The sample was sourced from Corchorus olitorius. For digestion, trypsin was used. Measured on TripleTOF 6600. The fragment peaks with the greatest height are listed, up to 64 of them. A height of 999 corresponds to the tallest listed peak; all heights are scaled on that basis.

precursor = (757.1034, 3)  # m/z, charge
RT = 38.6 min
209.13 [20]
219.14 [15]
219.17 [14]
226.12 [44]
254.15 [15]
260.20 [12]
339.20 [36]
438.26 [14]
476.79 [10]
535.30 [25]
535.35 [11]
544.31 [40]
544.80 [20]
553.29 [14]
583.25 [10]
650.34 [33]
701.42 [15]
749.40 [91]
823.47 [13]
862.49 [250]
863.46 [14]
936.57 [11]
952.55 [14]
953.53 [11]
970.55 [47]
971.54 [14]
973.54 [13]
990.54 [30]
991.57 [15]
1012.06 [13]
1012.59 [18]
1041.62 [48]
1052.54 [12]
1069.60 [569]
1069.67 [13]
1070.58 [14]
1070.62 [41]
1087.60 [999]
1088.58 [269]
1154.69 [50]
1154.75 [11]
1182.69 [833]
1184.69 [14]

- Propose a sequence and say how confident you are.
  1. VFANLRPATVLPQLVDSSTLK 0.99

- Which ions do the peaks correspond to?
  y10 = 1087.60 | b11 = 1182.69 | b10 = 1069.60 | y8 = 862.49 | y7 = 749.40 | a10 = 1041.62 | b9 = 970.55 | int PQ = 226.12 | y10 2+ = 544.31 | int LPQ = 339.20 | y6 = 650.34 | y9 = 990.54 | y5 = 535.30 | y10 2+ M+1 = 544.80 | b6 = 701.42 | a2 = 219.14 | int VLPQ = 438.26 | int PQLVD = 553.29 | b9-H2O = 952.55 | y10-NH3 = 1070.58 | y19 2+ = 1012.06 | y9-NH3 = 973.54 | y2 = 260.20 | b9-NH3 = 953.53 | b9-H2O 2+ = 476.79

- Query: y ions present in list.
  y2, y5, y6, y7, y8, y9, y10 and y19.

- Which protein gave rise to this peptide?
  3-isopropylmalate dehydrogenase (COLO4_10077, A0A1R3KA54), residues 144 to 164.